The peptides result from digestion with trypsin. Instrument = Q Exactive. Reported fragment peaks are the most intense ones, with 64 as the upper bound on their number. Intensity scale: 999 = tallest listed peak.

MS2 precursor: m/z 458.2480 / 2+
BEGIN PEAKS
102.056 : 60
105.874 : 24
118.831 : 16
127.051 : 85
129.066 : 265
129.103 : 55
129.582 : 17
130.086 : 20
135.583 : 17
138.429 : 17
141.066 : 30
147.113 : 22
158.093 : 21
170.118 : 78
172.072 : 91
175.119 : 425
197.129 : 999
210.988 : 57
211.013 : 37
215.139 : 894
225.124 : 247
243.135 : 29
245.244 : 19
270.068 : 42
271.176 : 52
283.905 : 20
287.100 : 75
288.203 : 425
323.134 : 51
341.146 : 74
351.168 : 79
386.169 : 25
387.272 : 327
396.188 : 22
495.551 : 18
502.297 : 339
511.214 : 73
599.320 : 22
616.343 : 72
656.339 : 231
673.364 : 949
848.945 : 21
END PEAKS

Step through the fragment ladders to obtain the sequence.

Precursor record: m/z 458.2480 | charge 2+ | neutral mass 914.481 Da.

Series: y; read from: C-terminus; start: water plus a proton (19.018):
y1 175.119: +156.101 = R
y2 288.203: +113.084 = L/I
y3 387.272: +99.069 = V
y4 502.297: +115.025 = D
y5 616.343: +114.046 = N
y6 673.364: +57.021 = G
Delta (MH+ - last y): 242.12 = tentatively E + L/I, or K + N, order unknown

Reading, N- to C-terminus: {242.12}GNDVLR (unresolved stretches are given as masses). Mass does not tell L from I, so L stands for either.

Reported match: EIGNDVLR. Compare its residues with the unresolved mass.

242.12: EI, 242.127 by calculation
Its calculated mass is 914.482 Da, and the precursor gives 914.481.

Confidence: 0.99
Annotation:
175.12 y1+
288.20 y2+
387.27 y3+
502.30 y4+
616.34 y5+
673.36 y6+
243.14 b2+
158.09 y1-NH3+
271.18 y2-NH3+
599.32 y5-NH3+
656.34 y6-NH3+
225.12 b2-H2O+
396.19 b4-H2O+
511.21 b5-H2O+
102.06 a1+
215.14 a2+
172.07 int. GN
287.10 int. GND
386.17 int. GNDV